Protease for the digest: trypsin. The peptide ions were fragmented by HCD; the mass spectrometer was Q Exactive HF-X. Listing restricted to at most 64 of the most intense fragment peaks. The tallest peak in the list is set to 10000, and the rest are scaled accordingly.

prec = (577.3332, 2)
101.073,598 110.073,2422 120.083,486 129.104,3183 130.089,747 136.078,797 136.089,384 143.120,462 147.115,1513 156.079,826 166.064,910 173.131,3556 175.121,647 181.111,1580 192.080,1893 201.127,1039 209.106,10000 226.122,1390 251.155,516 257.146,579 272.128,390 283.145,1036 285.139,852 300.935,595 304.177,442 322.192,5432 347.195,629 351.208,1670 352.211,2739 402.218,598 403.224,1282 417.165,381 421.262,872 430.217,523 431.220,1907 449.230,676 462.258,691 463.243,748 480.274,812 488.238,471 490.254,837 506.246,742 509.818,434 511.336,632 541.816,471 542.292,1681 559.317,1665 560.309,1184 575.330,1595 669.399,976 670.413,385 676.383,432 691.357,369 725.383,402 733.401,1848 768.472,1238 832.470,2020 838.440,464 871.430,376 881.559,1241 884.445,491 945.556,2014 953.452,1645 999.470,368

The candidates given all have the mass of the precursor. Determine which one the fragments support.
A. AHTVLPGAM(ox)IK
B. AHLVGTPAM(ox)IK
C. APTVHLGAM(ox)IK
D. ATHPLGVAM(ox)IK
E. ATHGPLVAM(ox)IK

Answer: B
Matched b and y ions by option: 4 for A, 9 for B, 2 for C, 2 for D and 2 for E.

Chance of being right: 0.99
Fragment annotation:
immonium H: 110.073
y1-H2O: 129.104
y1-NH3: 130.089
y1: 147.115
a2: 181.111
b2: 209.106
b3-H2O: 304.177
b3: 322.192
b4: 421.262
y10++: 541.816
y5: 575.330
y7-CH4SO: 669.399
b7: 676.383
y7: 733.401
y8-CH4SO: 768.472
y8: 832.470
y9-CH4SO: 881.559
y9: 945.556